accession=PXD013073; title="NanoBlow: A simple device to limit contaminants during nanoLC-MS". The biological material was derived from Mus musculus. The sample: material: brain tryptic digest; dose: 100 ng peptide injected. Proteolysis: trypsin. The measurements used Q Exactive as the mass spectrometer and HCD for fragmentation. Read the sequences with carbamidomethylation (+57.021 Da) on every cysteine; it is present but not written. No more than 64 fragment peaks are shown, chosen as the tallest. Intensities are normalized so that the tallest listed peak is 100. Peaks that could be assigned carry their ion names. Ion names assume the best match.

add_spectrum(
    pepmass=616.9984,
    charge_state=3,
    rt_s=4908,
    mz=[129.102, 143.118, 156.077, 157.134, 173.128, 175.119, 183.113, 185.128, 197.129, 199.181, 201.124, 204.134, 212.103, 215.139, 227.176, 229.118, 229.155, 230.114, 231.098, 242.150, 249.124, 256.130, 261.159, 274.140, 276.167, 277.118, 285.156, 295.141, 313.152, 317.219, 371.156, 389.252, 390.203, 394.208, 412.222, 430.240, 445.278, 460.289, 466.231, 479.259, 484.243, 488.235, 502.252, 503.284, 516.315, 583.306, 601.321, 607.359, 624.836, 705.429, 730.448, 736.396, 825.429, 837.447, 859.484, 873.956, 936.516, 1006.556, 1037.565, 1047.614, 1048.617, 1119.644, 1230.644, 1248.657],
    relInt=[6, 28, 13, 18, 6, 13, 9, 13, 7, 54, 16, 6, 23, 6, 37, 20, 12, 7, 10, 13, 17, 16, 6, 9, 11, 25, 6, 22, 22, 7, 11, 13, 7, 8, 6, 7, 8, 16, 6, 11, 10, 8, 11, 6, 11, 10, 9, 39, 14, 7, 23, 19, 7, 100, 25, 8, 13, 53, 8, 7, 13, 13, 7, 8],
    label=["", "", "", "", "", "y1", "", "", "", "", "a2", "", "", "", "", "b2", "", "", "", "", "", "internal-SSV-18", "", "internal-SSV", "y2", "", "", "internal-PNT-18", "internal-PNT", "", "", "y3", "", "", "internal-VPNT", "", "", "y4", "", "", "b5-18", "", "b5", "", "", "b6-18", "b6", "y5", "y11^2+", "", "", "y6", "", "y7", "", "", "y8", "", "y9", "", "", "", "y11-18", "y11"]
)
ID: LDSSVVPNTVTEFAITR
Assignment confidence: 0.99
Modified residues: none | Intensity explained: 42% | Protein match: Tenascin-R (Tnr, Q8BYI9) | Location: 906-922 | Observed mass: 1847.973 Da | Residues whose order the peaks leave open: L1-D2, S3-V5, P7-N8